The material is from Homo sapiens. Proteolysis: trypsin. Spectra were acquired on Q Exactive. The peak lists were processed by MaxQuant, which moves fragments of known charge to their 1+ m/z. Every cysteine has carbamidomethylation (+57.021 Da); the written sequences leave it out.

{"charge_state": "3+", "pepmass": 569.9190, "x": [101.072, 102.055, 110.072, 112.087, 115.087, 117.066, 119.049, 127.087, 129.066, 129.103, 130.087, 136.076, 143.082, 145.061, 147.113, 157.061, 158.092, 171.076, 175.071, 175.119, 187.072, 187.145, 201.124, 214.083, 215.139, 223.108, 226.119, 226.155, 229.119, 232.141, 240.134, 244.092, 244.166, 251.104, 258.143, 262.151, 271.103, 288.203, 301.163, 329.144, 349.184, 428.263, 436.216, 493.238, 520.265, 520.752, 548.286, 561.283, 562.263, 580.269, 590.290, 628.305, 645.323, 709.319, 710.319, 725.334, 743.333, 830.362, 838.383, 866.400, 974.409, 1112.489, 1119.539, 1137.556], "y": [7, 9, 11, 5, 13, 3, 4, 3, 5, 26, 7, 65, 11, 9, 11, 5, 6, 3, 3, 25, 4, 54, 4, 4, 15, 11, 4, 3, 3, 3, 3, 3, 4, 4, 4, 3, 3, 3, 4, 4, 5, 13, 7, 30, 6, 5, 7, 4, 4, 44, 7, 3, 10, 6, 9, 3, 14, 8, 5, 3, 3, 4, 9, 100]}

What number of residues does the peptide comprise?
19 residues long.

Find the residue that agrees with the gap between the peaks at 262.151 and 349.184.
It works out to 87.033, which fits serine (S) (residue mass 87.032).

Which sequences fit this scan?
1) TLSGSGSGSGSSYSGSSSR (99%)

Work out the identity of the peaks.
175.119,y1 +R
262.151,y2 +S
349.184,y3 +S
436.216,y4 +S
493.238,y5 +G
580.269,y6 +S
743.333,y7 +Y
830.362,y8 +S
215.139,b2 +TL
158.092,y1-NH3
562.263,y6-H2O
187.145,a2
117.066,internal SG-CO
145.061,internal SG
157.061,internal SS-H2O
175.071,internal SS
201.124,internal LS
223.108,internal SY-CO
240.134,internal LSG-H2O
251.104,internal SY
258.143,internal LSG
112.087,R-NH3 immonium
136.076,Y immonium

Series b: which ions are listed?
b2.

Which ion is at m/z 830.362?
Identity of m/z 830.362: y8 - the last 8 residues (SYSGSSSR), charge 1+.

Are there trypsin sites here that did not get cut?
It has none.